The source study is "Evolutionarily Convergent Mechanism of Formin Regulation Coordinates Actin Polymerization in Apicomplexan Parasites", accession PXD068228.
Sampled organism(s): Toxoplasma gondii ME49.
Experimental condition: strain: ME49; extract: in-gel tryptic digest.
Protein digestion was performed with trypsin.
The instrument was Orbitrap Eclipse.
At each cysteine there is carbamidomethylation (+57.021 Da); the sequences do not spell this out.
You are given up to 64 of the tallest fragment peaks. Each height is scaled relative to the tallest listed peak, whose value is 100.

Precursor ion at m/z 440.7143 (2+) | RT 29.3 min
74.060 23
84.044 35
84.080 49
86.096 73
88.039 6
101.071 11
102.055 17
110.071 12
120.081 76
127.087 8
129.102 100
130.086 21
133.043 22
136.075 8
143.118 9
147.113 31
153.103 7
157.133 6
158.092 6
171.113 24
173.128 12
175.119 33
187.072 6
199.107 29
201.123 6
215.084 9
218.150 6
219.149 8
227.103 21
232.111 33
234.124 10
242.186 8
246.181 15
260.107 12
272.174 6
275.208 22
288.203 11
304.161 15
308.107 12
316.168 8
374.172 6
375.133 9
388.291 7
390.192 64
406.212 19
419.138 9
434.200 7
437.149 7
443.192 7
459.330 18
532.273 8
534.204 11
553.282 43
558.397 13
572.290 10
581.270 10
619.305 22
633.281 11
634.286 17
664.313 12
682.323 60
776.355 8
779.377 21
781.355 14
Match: TPEFCVK (0.99)
Modifications: only the fixed ones
Molecular formula: C39H61N9O12S
Calculated mass: 879.4160 Da
Precursor error: -2.3 ppm
Protein: Uncharacterized protein (TGME49_257430, A0A125YXV7)
Residues: 1653-1659
Protein's organism: Toxoplasma gondii
Measured neutral mass: 879.414 Da
Ion assignments:
74.060 23 a1
84.044 35 immonium E-H2O
84.080 49 immonium K-NH3
86.096 73 none
88.039 6 none
101.071 11 none
102.055 17 immonium E
110.071 12 none
120.081 76 immonium F
127.087 8 none
129.102 100 y1-H2O
130.086 21 y1-NH3
133.043 22 immonium C(cam)
136.075 8 none
143.118 9 none
147.113 31 y1
153.103 7 none
157.133 6 none
158.092 6 none
171.113 24 a2
173.128 12 none
175.119 33 none
187.072 6 none
199.107 29 b2
201.123 6 none
215.084 9 none
218.150 6 none
219.149 8 none
227.103 21 none
232.111 33 none
234.124 10 none
242.186 8 none
246.181 15 y2
260.107 12 none
272.174 6 none
275.208 22 none
288.203 11 none
304.161 15 none
308.107 12 none
316.168 8 none
374.172 6 int PEF
375.133 9 none
388.291 7 none
390.192 64 y6(2+)
406.212 19 y3
419.138 9 int EFC-H2O
434.200 7 none
437.149 7 int EFC
443.192 7 none
459.330 18 none
532.273 8 none
534.204 11 int PEFC
553.282 43 y4
558.397 13 none
572.290 10 none
581.270 10 none
619.305 22 none
633.281 11 none
634.286 17 none
664.313 12 y5-H2O
682.323 60 y5
776.355 8 none
779.377 21 y6
781.355 14 none
Probably mixed in: CVDTGEVVAIKK, 3+, precursor 440.24. Ions: 260.11 (b2); 275.21 (y2); 375.13 (b3); 388.29 (y3); 459.33 (y4); 558.40 (y5)